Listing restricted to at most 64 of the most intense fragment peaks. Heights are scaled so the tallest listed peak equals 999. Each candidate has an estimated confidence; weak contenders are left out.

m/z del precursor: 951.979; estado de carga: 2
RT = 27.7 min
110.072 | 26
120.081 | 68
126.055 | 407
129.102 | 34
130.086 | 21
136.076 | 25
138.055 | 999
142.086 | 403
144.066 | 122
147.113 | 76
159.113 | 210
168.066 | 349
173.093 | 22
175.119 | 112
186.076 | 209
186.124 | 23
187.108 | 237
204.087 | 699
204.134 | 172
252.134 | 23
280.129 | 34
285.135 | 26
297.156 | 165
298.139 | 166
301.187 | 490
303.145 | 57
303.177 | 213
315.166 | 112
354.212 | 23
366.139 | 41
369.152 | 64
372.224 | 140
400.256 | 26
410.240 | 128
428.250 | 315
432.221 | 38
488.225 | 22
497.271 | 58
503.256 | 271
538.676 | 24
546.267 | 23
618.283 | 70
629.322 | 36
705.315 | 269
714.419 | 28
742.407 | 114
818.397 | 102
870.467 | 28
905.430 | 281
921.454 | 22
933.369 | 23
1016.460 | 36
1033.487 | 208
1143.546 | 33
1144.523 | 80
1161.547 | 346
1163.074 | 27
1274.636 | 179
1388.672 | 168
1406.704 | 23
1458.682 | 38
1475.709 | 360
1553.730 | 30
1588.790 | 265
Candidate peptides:
1. K[+58.0055]QISNLQQSISDAEQR (leaning, 70%)
Measured neutral mass: 1901.943 Da
Annotation: a1 at 159.11; y1 at 175.12; b2-H2O at 297.16; b2-NH3 at 298.14; y2 at 303.18; b2 at 315.17; a3 at 400.26; b3-H2O at 410.24; b3 at 428.25; y3 at 432.22; b4-H2O at 497.27; y4 at 503.26; y5 at 618.28; b5 at 629.32; y6 at 705.32; b6 at 742.41; y7 at 818.40; b7 at 870.47; y8 at 905.43; y9-NH3 at 1016.46; y9 at 1033.49; y10-H2O at 1143.55; y10-NH3 at 1144.52; y10 at 1161.55; y11 at 1274.64; y12 at 1388.67; y13-NH3 at 1458.68; y13 at 1475.71; y14 at 1588.79

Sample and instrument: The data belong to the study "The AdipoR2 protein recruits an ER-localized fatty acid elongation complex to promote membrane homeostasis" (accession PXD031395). The study covers Caenorhabditis elegans and Homo sapiens. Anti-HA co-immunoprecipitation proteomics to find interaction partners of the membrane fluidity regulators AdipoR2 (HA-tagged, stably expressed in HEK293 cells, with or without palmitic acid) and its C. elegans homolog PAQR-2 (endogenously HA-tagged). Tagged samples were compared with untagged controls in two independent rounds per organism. Proteolysis was carried out with trypsin. The data were collected using HCD fragmentation.